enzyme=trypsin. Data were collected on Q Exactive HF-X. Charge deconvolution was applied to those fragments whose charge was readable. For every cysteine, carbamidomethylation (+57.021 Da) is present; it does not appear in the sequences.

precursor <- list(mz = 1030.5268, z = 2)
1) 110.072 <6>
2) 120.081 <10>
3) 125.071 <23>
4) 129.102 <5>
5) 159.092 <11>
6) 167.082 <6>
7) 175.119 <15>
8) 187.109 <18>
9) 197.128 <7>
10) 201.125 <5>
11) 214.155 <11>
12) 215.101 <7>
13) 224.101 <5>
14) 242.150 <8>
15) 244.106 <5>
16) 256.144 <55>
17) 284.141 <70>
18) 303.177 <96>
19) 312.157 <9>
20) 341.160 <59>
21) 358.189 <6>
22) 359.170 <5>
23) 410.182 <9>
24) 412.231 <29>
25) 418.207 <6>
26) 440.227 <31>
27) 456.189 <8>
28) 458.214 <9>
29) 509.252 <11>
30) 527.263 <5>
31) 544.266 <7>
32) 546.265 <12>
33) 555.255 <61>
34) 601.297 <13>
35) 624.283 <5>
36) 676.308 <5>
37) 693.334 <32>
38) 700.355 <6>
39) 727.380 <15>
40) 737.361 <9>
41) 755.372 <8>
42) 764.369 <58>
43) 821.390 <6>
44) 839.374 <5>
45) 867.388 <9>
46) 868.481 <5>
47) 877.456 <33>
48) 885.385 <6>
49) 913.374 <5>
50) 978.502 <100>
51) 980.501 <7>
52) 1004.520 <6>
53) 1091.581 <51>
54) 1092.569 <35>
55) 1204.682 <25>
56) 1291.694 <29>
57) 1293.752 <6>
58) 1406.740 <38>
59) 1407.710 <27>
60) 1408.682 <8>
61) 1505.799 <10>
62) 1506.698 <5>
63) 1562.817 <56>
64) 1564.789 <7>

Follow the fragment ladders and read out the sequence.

For the precursor at m/z 1030.5268 in charge state 2+, the neutral mass is 2059.039 Da.

Stepping through the y ions from the C-terminus, beginning from water plus a proton (19.018):
y1 175.119: +156.101 = R
y2 303.177: +128.058 = Q
y3 418.207: +115.030 = D
y4 546.265: +128.058 = Q
y5 693.334: +147.069 = F
y6 764.369: +71.035 = A
y7 877.456: +113.087 = L/I
y8 978.502: +101.046 = T
y9 1091.581: +113.079 = L/I
y10 1204.682: +113.101 = L/I
y12 1406.740: +202.058 = a mass that would fit A + M, or D + S
y13 1505.799: +99.059 = V
y14 1562.817: +57.018 = G
How far from the last y ion to MH+? 497.23 = a gap, not read here

b series, read from the N-terminus, starting from a proton (1.007):
b2 215.101: +214.094 = a mass that would fit D + V
b3 312.157: +97.056 = P
b5 555.255: +243.098 = a mass that would fit D + Q, or E + N, or G + W

The complement of y 1562.817 lies 186.08 from b 312.157: W

Result: <gap 214.094>PWGV<gap 202.058>LLTLAFQDQR, incomplete where a mass is shown. L is written for L/I.

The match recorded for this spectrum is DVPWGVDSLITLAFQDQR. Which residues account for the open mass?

214.094 = DV (calculated 214.095)
202.058 = DS (calculated 202.059)
Peptide mass: 2059.037 Da (calculated).

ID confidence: 0.99
Labelled peaks: 978.50 = y8; 303.18 = y2; 284.14 = internal PW; 555.26 = b5; 341.16 = internal PWG; 764.37 = y6; 1562.82 = y14; 256.14 = internal PW-CO; 1091.58 = y9; 1406.74 = y12; 877.46 = y7; 693.33 = y5; 440.23 = internal VPWG; 1291.69 = y11; 1204.68 = y10; 187.11 = a2; 175.12 = y1; 546.27 = y4; 159.09 = immonium W; 120.08 = immonium F; 1505.80 = y13; 312.16 = b3; 197.13 = internal VP; 215.10 = b2; 418.21 = y3; 244.11 = internal WG; 676.31 = y5-NH3; 201.13 = internal SL; 527.26 = a5